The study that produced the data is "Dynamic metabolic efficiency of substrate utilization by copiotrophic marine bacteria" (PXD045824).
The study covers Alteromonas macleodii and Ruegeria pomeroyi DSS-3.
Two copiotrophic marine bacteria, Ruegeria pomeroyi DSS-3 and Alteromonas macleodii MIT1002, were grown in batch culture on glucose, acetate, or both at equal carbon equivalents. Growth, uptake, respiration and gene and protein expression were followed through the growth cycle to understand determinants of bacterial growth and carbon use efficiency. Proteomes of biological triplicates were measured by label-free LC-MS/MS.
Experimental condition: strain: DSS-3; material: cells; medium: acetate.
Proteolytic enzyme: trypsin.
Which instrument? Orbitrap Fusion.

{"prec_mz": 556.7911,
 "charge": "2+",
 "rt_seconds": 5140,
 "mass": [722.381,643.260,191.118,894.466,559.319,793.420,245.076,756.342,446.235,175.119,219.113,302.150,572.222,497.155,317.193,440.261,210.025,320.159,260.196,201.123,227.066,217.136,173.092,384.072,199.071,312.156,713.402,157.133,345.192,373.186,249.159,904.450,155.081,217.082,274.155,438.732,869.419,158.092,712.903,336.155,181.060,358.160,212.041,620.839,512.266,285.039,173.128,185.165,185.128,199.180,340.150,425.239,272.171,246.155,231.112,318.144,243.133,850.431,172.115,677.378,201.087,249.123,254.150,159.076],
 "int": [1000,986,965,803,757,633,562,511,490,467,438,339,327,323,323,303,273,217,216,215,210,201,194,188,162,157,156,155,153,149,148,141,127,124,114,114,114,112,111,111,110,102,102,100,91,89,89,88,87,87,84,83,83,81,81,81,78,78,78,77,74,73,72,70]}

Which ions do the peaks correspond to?
175.119 y1 +R, 246.155 y2 +A, 317.193 y3 +A, 446.235 y4 +E, 559.319 y5 +L, 722.381 y6 +Y, 793.420 y7 +A, 894.466 y8 +T, 219.113 b2 +AF, 320.159 b3 +T, 158.092 y1-NH3, 438.732 y8-H2O++, 512.266 y9-H2O++, 302.150 b3-H2O, 373.186 b4-H2O, 191.118 a2, 155.081 internal TA-H2O, 173.092 internal TA, 201.087 internal EA, 231.112 internal FT-H2O, 243.133 internal LE, 249.123 internal FT, 318.144 internal TAY-H2O, 336.155 internal TAY

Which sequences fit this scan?
AFTAYLEAAR (near certain, 99%)

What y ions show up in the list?
y1, y2, y3, y4, y5, y6, y7 and y8.